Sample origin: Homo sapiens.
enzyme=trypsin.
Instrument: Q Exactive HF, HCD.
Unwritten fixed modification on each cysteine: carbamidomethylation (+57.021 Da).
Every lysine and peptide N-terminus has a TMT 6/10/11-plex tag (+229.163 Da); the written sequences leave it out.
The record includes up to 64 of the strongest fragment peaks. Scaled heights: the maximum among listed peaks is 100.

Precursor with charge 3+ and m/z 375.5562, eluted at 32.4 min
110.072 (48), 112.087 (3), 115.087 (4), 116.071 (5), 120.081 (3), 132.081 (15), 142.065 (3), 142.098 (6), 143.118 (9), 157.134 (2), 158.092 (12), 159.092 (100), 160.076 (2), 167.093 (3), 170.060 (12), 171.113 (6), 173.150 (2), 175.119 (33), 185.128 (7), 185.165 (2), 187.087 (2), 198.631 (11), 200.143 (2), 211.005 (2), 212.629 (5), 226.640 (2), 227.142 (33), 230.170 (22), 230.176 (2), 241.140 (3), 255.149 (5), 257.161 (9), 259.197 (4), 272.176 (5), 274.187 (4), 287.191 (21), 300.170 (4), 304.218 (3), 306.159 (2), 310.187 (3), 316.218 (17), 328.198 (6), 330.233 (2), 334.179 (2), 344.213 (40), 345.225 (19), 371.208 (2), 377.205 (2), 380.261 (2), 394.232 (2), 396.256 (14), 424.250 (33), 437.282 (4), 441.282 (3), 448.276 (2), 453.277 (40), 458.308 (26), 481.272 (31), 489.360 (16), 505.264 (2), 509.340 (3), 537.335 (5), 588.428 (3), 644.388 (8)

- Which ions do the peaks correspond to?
  175.119 (y1); 274.187 (y2); 345.225 (y3); 458.308 (y4); 644.388 (y5); 287.191 (b1); 344.213 (b2); 481.272 (b3); 241.140 (b3²⁺); 334.179 (b4²⁺); 158.092 (y1-NH3); 257.161 (y2-NH3); 328.198 (y3-NH3); 441.282 (y4-NH3); 259.197 (a1); 316.218 (a2); 453.277 (a3); 143.118 (internal-AV-CO); 157.134 (internal-LA-CO); 171.113 (internal-AV); 185.128 (internal-LA); 272.176 (internal-WL-CO); 300.170 (internal-WL); 371.208 (internal-WLA); 110.072 (H immonium); 112.087 (R-NH3 immonium); 159.092 (W immonium); 230.170 (cleaved tag)

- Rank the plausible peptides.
  - GGHWLAVR (prob. 0.99)

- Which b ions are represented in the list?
  b1, b2, b3 and b4.

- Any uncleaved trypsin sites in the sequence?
  No missed cleavages.

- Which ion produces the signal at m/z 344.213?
  The ion observed at m/z 344.213 is b2. It represents the first 2 residues (GG), charge 1+.

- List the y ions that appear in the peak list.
  y1, y2, y3, y4 and y5.